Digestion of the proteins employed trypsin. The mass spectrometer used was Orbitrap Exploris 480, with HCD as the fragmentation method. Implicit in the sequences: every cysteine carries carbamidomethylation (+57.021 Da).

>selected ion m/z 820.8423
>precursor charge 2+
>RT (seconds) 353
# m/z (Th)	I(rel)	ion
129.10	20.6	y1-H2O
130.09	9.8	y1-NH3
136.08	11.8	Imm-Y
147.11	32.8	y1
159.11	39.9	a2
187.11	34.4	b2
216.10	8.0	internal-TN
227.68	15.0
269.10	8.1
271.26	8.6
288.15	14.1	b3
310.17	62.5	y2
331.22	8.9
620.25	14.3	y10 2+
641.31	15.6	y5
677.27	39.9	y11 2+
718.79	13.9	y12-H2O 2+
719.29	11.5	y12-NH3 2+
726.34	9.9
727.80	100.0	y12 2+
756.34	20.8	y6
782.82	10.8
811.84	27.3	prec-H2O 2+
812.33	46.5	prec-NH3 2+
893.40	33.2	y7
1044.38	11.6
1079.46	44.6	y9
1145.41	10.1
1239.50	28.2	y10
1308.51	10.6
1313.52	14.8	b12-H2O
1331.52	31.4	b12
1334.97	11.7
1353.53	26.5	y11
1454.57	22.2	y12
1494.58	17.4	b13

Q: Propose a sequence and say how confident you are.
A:
1. SVTNCGEHDTTEYK (prob. 0.99)

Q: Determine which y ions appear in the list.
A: y1, y2, y5, y6, y7, y9, y10, y11 and y12.

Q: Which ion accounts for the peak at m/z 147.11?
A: What appears at m/z 147.11 is y1, namely the last residue (K), charge 1+.

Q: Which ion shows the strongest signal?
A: m/z 727.80 corresponds to y12 2+, i.e. the last 12 residues (TNCGEHDTTEYK), charge 2+.

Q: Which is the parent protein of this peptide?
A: Tyrosine-protein phosphatase non-receptor type 6 (PTPN6, P29350), residues 378 to 391.